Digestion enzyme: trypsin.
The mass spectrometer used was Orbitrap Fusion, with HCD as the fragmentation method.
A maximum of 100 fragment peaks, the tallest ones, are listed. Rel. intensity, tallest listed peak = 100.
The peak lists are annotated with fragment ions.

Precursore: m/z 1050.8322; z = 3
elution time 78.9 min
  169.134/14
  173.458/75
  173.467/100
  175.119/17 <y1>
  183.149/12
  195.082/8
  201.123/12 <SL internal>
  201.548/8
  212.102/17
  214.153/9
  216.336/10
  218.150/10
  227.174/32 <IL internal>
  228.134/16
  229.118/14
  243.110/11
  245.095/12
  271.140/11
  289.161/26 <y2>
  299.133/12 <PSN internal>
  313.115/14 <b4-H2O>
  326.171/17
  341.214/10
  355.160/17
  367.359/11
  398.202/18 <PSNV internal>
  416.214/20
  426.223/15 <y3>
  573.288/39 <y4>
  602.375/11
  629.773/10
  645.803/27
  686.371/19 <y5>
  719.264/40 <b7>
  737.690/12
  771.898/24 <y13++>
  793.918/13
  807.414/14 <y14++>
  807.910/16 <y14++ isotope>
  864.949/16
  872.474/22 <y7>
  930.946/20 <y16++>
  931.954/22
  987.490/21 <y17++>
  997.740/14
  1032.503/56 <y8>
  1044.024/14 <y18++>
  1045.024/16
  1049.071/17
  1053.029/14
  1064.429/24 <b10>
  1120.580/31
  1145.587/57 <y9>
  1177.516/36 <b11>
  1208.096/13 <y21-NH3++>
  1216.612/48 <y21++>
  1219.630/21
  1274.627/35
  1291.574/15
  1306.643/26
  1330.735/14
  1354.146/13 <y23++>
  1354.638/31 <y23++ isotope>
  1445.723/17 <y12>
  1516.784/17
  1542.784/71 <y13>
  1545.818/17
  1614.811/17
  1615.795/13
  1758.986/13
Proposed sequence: AN[Deamidated]GSLC[Carbamidomethyl]DPTFILSC[Carbamidomethyl]APSNVIC[Carbamidomethyl]SVIFHNR
Confidence: moderate
Other possibilities: nothing close
Neutral mass: 3149.475 Da